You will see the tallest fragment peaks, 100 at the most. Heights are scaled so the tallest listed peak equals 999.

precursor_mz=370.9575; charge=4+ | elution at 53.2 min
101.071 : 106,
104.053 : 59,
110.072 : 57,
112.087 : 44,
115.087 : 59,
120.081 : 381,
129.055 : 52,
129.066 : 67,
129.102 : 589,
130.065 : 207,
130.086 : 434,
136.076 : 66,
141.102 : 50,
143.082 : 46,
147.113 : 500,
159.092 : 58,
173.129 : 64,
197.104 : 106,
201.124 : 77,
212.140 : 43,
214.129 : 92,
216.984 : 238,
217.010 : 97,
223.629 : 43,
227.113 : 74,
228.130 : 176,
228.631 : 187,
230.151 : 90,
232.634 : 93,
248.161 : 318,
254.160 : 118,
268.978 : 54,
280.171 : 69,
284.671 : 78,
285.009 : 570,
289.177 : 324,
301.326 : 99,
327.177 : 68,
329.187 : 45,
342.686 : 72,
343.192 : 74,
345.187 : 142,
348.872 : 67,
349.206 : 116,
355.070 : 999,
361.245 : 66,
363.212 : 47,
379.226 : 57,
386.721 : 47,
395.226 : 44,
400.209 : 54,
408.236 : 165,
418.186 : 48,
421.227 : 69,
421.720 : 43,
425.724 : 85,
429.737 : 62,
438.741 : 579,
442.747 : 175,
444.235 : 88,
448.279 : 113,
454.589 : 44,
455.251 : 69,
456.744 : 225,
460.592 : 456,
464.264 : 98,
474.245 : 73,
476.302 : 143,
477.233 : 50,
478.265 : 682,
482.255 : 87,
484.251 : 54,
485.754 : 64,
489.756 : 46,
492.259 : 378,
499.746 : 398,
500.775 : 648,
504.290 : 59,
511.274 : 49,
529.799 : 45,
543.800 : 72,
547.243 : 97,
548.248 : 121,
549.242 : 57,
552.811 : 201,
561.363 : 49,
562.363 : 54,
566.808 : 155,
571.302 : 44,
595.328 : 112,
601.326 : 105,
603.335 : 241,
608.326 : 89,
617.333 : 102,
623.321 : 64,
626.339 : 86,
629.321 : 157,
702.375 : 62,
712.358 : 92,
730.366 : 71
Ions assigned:
- 147.113: y1 +K
- 248.161: y2 +T
- 395.226: y3 +F
- 623.321: y5 +PM
- 438.741: y7++ +PR
- 460.592: y11+++
- 345.187: b3 +TSR
- 492.259: b4 +F
- 543.800: b9++
- 617.333: b10++ +F
- 129.102: y1-H2O
- 130.086: y1-NH3
- 230.151: y2-H2O
- 429.737: y7-H2O++
- 327.177: b3-H2O
- 474.245: b4-H2O
- 608.326: b10-H2O++
- 464.264: a4
- 482.255: internal PRPM
- 504.290: internal SRFL
- 629.321: internal PRPMF
- 730.366: internal PRPMFT
- 104.053: immonium M
- 112.087: immonium R-NH3
- 120.081: immonium F
Peptide: TSRFLPRPMFTK
Conf.: near certain, 99%
Precursor mass error: -0.8 ppm
Bond coverage: 8 of 11
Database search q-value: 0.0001
Taxon: Mus musculus
Measured neutral mass: 1479.801 Da
Apparently also in the isolation window: GRWM[+15.9949]LSLTK, 3+, precursor 369.87. Ions: b2 214.129, y3 361.245, b3 400.209, y4 448.279, b4 547.243, y5 561.363

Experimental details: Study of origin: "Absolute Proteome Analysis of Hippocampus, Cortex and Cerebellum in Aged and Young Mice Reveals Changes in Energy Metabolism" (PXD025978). Species sampled: Mus musculus. Proteolysis: trypsin. For these measurements the instrument was Q Exactive HF and fragmentation was done by HCD.